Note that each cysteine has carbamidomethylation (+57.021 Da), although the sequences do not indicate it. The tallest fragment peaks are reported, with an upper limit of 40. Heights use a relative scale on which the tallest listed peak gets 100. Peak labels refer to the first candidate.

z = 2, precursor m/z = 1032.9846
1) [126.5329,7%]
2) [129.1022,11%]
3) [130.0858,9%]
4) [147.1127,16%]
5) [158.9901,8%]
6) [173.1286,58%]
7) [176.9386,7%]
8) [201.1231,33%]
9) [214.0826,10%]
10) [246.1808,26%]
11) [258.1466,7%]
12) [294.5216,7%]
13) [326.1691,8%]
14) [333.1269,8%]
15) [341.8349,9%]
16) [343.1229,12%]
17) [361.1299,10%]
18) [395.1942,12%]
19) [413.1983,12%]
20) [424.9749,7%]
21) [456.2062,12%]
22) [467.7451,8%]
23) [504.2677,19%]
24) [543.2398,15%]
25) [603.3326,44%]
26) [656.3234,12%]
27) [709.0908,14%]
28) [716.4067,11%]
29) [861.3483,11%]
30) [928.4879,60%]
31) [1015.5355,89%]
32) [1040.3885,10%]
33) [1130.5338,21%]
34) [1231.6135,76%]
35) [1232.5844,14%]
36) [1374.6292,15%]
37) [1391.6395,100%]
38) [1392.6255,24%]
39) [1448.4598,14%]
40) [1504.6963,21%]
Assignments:
* 147.11 = y1 +K
* 246.18 = y2 +V
* 504.27 = y4 +EE
* 603.33 = y5 +V
* 716.41 = y6 +I
* 928.49 = y8 +PD
* 1015.54 = y9 +S
* 1231.61 = y11 +TD
* 1391.64 = y12 +C
* 1504.70 = y13 +L
* 201.12 = b2 +TV
* 258.15 = b3 +G
* 129.10 = y1-H2O
* 130.09 = y1-NH3
* 1374.63 = y12-NH3
* 543.24 = b6-H2O
* 656.32 = b7-H2O
* 173.13 = a2
* 326.17 = int(PDI)
ID: TVGSSELCTDSPDIVEEVK (99%)
Modified residues: only the fixed ones; Calculated mass: 2063.9569 Da; Share of listed intensity explained: 73%; Bond coverage: 12 of 18; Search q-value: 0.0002; Organism: Apis mellifera; Residues whose order the peaks leave open: T1-V2, S4-E6, T9-D10, P12-D13

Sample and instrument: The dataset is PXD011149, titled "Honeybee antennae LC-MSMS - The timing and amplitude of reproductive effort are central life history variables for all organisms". Sample origin: Apis mellifera. Digestion enzyme: trypsin. Measurements were performed with Q Exactive as the instrument.